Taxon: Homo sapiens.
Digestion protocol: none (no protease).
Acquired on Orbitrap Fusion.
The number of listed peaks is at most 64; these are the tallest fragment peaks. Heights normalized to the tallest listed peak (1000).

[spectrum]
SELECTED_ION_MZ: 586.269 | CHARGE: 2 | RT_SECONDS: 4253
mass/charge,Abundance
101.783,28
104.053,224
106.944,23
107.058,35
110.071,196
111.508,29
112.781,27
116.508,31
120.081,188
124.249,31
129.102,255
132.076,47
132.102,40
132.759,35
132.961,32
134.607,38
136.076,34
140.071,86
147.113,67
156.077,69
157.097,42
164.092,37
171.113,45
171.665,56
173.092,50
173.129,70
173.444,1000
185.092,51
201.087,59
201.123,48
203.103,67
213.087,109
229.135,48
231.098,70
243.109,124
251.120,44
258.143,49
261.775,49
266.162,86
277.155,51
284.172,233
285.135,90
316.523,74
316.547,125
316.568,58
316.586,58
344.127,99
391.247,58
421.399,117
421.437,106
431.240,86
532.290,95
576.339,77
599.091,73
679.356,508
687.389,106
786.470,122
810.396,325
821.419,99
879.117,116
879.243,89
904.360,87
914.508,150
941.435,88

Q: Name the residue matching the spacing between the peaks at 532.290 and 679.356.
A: The gap is 147.066, which matches phenylalanine (F), residue mass 147.068.

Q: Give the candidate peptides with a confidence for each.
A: ETMMFTFHK 0.99

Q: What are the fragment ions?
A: 104.05: immonium M, 110.07: immonium H, 120.08: immonium F, 129.10: y1-H2O, 147.11: y1, 203.10: a2, 213.09: b2-H2O, 231.10: b2, 266.16: y2-H2O, 284.17: y2, 344.13: b3-H2O, 431.24: y3, 532.29: y4, 679.36: y5, 810.40: y6, 941.44: y7

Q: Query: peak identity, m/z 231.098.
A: The peak at m/z 231.098 comes from b2, that is, the first 2 residues (ET), charge 1+.

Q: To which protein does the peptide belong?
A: Protein S100-A10 (S100A10, P60903), residues 10 to 18.

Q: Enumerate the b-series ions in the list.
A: b2.